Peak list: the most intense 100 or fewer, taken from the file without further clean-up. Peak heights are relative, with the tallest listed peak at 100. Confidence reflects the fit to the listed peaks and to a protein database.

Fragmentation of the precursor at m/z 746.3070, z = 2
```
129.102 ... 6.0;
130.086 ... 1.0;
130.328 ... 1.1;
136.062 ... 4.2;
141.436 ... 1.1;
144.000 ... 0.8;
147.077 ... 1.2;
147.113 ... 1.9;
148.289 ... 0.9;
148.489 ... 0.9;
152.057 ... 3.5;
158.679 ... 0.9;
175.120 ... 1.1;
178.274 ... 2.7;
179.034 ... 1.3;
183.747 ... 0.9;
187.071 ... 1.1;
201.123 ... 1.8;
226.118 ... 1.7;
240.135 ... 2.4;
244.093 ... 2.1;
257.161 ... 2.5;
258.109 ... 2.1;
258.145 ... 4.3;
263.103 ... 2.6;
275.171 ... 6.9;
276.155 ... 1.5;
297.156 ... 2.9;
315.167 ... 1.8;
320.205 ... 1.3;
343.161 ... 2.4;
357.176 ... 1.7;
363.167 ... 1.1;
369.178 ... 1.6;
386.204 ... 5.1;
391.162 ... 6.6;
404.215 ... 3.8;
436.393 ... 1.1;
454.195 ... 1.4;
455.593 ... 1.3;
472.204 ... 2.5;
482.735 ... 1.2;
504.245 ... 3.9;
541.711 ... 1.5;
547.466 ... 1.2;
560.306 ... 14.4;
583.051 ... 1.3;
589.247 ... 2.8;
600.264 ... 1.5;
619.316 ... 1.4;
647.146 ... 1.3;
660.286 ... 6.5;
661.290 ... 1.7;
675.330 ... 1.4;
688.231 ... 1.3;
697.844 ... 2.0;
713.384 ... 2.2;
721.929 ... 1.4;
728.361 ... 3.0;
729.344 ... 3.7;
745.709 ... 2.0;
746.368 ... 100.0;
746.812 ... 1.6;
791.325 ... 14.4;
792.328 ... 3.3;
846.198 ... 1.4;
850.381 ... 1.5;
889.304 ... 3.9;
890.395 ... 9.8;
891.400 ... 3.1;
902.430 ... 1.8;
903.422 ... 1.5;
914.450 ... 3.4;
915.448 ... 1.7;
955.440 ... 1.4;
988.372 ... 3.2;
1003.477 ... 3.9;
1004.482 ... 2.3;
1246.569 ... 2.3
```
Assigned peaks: 147.113: y1 +K, 276.155: y2 +E, 889.304: y7, 988.372: y8 +V, 263.103: b2 +FD, 391.162: b3 +Q, 504.245: b4 +L, 129.102: y1-18, 130.086: y1-17, 258.145: y2-18, 589.247: y5-98, 660.286: y6-98, 791.325: y7-98, 890.395: y8-98, 1003.477: y9-98, 1246.569: y11-98, 363.167: a3, 357.176: int DQL, 661.290: y6-98 M+1, 792.328: y7-98 M+1, 891.400: y8-98 M+1, 1004.482: y9-98 M+1
Match: FDQLVMAS[Phospho]DEEK
Estimated confidence: 0.99
Next best: none found
Calculated mass: 1490.6000 Da
Mass error: -0.4 ppm
Bond coverage: 6 of 11
Measured neutral mass: 1490.599 Da
Stretches of unproven order: F1-D2, M6-E10

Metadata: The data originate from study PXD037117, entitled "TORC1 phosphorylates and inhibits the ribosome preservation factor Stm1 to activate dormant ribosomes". Species listed for the study: Saccharomyces cerevisiae and Homo sapiens. Experimental condition: extract: phosphopeptides (Fe(III)-IMAC enrichment). Instrument | Orbitrap Fusion Lumos.